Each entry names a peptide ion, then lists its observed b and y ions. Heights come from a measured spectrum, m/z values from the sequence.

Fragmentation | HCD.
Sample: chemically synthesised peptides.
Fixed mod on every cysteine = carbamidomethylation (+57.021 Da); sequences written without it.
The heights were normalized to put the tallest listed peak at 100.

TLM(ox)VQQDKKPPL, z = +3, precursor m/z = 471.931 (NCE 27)
132.102 4 y1+
215.139 18 b2+
229.155 7 y2+
326.207 32 y3+
362.174 3 b3+
413.245 1 y7++
454.302 3 y4+
477.274 6 y8++
526.809 24 y9++
582.397 3 y5+
600.326 100 y10++
656.868 13 y11++
697.424 2 y6+
825.483 3 y7+
953.541 2 y8+

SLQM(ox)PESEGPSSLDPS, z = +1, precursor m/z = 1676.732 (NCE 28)
329.182 9 b3+
476.217 30 b4+
702.330 45 y7+
759.352 60 y8+
789.345 10 b7+
888.395 11 y9+
918.387 38 b8+
975.409 38 b9+
1159.494 12 b11+
1201.522 100 y12+
1246.526 10 b12+
1348.557 9 y13+
1359.610 19 b13+
1474.637 38 b14+

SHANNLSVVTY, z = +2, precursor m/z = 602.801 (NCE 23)
182.081 22 y1+
225.098 2 b2+
283.129 100 y2+
362.672 2 b7++
382.197 13 y3+
412.206 14 b8++
461.741 34 b9++
481.266 2 y4+
512.265 53 b10++
524.221 2 b5+
568.298 2 y5+
637.305 12 b6+
724.337 12 b7+
795.425 1 y7+
823.406 51 b8+
922.474 96 b9+
1023.522 13 b10+

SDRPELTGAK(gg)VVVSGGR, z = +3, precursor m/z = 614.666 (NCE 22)
175.119 4 y1+
289.162 12 y3+
337.203 4 y7++
359.167 9 b3+
376.194 34 y4+
400.201 3 b7++
458.272 21 y8++
475.262 60 y5+
493.791 4 y9++
522.301 8 y10++
572.825 5 y11++
574.331 100 y6+
585.299 75 b10++
634.833 86 b11++
673.399 70 y7+
684.367 58 b12++
698.347 16 b6+
733.902 31 b13++
742.415 4 y14++
777.418 16 b14++
799.394 25 b7+
856.416 13 b8+
915.537 7 y8+
927.453 43 b9+

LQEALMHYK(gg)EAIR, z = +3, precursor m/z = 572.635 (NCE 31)
175.119 9 y1+
242.150 23 b2+
288.203 2 y2+
359.240 4 y3+
371.193 3 b3+
442.230 2 b4+
447.246 2 y6++
488.283 7 y4+
515.775 21 y7++
581.295 20 y8++
637.837 13 y9++
673.356 33 y10++
730.421 8 y5+
737.877 100 y11++
801.906 18 y12++
893.484 22 y6+
1030.543 12 y7+
1161.583 6 y8+